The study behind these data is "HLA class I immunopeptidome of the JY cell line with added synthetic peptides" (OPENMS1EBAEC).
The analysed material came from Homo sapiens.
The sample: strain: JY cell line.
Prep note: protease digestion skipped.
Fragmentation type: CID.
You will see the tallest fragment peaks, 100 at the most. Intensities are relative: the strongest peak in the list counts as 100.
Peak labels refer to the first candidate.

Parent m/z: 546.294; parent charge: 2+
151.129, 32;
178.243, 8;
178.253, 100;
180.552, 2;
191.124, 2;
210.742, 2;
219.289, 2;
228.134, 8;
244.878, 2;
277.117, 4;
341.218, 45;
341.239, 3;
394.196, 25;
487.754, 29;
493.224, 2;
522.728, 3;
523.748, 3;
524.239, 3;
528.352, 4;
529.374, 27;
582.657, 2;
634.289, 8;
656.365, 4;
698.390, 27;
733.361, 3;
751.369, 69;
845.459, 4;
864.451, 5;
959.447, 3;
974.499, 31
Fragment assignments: y3 (394.196), y6 (751.369), y7 (864.451), b2 (228.134), b3 (341.218), b6 (698.390), b7 (845.459), b8 (974.499), y6-18 (733.361), FE internal (277.117), PIM(ox)FE internal (634.289)
Suggested sequence: NLLPIM(ox)FEV 99%
Chemical formula: C51H82N10O14S; Bonds covered: 5 of 8; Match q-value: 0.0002; From protein: Iron-sulfur clusters transporter ABCB7, mitochondrial (ABCB7, O75027); Position in protein: 270-278; Neutral mass: 1090.573 Da; Order not shown by the fragments: N1-L2, P4-M6